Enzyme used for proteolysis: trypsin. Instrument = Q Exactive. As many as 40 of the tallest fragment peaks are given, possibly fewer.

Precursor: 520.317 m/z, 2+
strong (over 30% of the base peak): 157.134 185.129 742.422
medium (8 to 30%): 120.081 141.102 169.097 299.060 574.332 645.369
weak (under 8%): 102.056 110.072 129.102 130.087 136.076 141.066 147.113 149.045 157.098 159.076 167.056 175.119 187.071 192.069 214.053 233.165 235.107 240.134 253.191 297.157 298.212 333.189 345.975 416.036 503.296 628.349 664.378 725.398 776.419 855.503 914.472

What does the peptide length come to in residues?
Residues: 11.

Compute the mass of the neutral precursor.
1038.619 Da, the result of (m/z minus 1.00728) times 2.

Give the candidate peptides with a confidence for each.
AIIPAAGLGTR
Certainty: high

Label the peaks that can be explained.
y8 (742.42); b2 (185.13); a2 (157.13); y6 (574.33); y7 (645.37); internal PA (169.10); internal PA-CO (141.10); y5 (503.30); y9 (855.50); internal GT (159.08); internal GT-H2O (141.07); internal PAA (240.13); y3 (333.19); y1 (175.12); y8-NH3 (725.40); b3 (298.21); internal PAAG (297.16)

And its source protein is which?
UTP--glucose-1-phosphate uridylyltransferase (gtaB, Q05852), residues 7 to 17.

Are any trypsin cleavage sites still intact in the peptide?
None present.